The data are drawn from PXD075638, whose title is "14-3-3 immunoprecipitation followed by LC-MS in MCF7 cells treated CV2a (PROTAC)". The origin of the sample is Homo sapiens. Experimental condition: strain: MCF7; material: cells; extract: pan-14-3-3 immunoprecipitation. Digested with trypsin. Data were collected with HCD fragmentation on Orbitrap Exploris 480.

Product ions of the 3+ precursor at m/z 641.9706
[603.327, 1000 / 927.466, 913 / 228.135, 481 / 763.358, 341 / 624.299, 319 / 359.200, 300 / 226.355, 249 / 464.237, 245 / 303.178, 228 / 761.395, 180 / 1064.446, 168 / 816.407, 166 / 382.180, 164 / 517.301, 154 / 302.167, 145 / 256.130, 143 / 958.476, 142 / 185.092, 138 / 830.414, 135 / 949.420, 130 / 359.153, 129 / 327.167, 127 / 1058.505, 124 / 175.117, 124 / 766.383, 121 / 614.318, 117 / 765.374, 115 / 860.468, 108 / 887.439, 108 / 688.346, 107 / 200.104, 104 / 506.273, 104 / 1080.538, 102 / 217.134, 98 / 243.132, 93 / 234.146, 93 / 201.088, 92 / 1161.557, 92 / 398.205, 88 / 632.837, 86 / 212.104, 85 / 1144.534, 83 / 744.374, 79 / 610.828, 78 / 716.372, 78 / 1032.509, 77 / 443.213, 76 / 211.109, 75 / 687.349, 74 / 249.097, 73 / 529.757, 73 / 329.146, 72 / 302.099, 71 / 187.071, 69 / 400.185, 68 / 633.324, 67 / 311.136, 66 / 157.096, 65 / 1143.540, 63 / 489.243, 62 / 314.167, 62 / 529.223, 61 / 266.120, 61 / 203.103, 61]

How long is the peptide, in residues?
Its length is 17 residues.

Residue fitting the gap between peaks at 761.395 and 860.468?
Gap: 99.073 | Match: valine (V) | Residue mass: 99.068

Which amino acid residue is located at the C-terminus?
R (arginine).

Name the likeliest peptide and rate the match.
QHPLLDGVDGEC[+57.0215]PFPSR (firm)

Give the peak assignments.
175.117 → y1 +R
359.200 → y3 +PS
506.273 → y4 +F
603.327 → y5 +P
302.167 → y5^2
763.358 → y6 +C[+57.0215]
382.180 → y6^2
949.420 → y8 +GE
1064.446 → y9 +D
266.120 → b2 +QH
761.395 → b7
860.468 → b8 +V
1032.509 → b10 +DG
1161.557 → b11 +E
489.243 → y4-17
249.097 → b2-17
687.349 → b6-17
744.374 → b7-17
958.476 → b9-17
1143.540 → b11-18
1144.534 → b11-17
302.099 → internal DGE
329.146 → internal GVDG